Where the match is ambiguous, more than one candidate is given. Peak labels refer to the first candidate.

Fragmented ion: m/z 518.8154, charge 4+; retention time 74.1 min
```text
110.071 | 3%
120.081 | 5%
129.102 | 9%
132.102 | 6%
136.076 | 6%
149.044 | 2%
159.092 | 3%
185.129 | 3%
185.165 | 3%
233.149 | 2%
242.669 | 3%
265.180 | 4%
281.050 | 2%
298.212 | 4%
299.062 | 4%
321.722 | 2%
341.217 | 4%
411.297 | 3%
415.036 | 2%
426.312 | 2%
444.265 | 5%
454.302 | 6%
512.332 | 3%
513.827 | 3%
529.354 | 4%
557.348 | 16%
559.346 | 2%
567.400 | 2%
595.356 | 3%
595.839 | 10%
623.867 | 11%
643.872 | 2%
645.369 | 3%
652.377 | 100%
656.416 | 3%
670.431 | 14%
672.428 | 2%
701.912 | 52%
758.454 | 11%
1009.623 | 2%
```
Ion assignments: 652.377 = y12 2+; 701.912 = y13 2+; 557.348 = b5; 670.431 = b6; 623.867 = y11 2+; 758.454 = y14 2+; 136.076 = Imm-Y; 132.102 = y1; 444.265 = b4; 298.212 = internal ALI; 529.354 = a5; 513.827 = y9 2+; 595.356 = y10 2+; 185.129 = internal AL; 411.297 = internal ALIL; 1009.623 = y9-NH3; 233.149 = y2
Suggested sequence: MKALILVGGYGTRLRPLTL (prob. 99%)
Precursor mass error: -0.7 ppm | Share of listed intensity explained: 75% | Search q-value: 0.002 | From protein: Mannose-1-phosphate guanylyltransferase catalytic subunit beta (GMPPB, Q9Y5P6) | Protein positions: 1-19 | Taxon: Homo sapiens | Measured neutral mass: 2071.232 Da | Order taken from the database: M1-L4, G11-L17

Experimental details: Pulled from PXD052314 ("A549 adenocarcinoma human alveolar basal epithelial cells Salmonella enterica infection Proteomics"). The study covers Escherichia coli and Homo sapiens. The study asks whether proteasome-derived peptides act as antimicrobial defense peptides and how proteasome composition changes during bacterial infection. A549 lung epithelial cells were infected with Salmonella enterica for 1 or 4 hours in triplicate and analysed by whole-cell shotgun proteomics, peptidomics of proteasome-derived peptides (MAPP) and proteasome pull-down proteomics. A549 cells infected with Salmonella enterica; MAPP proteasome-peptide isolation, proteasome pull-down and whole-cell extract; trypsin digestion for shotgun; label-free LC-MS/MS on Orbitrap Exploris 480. Sample details: strain: A549; material: cells. Undigested sample; no protease applied. Peptides were fragmented with HCD and the spectra were recorded on Orbitrap Exploris 480.